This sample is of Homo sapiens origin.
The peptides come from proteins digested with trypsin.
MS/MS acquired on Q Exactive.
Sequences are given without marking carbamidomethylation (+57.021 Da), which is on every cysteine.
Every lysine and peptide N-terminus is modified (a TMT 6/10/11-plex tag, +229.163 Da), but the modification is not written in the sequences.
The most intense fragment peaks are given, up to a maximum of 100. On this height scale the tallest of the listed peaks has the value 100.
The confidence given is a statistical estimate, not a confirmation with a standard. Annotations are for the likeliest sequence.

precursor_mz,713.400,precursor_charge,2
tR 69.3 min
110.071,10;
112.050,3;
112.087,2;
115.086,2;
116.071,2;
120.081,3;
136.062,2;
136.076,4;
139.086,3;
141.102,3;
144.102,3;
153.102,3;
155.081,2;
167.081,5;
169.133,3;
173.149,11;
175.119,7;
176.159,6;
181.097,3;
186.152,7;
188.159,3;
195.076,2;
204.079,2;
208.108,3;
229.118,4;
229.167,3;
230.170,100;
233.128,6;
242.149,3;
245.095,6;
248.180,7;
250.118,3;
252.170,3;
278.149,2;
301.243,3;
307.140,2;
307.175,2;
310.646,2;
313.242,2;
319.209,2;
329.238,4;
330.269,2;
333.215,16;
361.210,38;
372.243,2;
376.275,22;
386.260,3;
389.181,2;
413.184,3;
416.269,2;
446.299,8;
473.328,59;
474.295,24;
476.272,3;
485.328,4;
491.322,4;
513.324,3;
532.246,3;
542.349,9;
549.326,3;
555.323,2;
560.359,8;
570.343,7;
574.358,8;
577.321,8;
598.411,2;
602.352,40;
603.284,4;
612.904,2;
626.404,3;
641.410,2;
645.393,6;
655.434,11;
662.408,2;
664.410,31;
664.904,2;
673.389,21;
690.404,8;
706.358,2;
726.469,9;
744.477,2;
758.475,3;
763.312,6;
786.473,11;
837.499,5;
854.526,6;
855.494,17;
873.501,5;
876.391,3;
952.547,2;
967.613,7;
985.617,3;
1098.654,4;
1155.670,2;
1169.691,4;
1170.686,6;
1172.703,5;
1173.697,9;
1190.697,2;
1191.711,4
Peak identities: y1+ at 376.275, y2+ at 473.328, b1+ at 361.210, b2+ at 474.295, b3+ at 602.352, b4+ at 673.389, b5+ at 786.473, y3-H3PO4+ at 542.349, y4-H3PO4+ at 655.434, y5-H3PO4+ at 726.469, y6-H3PO4+ at 854.526, y7-H3PO4+ at 967.613, b6-H3PO4+ at 855.494, b7-H3PO4+ at 952.547, a1+ at 333.215, a2+ at 446.299, a3+ at 574.358, a4+ at 645.393, a5+ at 758.475, precursor-H3PO4++ at 664.410, int(LQ) at 242.149, intact tag at 230.170
Match: MLQAIS(ph)PK - likely; MLQALS(ph)PK - unlikely
These differ only by I and L, which have the same mass.
Measured neutral mass: 1424.785 Da